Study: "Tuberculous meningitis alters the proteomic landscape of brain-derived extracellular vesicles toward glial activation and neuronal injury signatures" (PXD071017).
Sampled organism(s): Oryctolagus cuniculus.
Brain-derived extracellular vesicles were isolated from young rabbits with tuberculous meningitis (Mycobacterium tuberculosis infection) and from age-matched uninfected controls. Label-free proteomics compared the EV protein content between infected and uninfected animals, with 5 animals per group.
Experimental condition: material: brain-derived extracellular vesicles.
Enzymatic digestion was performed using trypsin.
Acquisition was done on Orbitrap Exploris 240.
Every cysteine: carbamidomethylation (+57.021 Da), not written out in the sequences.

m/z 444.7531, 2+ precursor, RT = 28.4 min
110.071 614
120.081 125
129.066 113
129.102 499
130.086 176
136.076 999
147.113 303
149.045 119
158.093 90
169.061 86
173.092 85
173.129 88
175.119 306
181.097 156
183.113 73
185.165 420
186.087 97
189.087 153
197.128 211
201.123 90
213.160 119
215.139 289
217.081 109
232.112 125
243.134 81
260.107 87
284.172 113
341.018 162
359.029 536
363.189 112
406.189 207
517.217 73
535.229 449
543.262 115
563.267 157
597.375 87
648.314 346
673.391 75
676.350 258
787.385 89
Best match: LVIAESEK [firm]
Modifications: none
Elemental formula: C39H69N9O14
Bonds covered: 4 of 7
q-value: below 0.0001
From protein: Nuclear mitotic apparatus protein 1 (NUMA1, G1U6N8)
Location: 1259-1266
Explained peaks: 129.102 [y(1)-H2O], 130.086 [y(1)-NH3], 147.113 [y(1)], 185.165 [a(2)], 213.160 [b(2)], 363.189 [y(3)], 563.267 [y(5)], 676.350 [y(6)]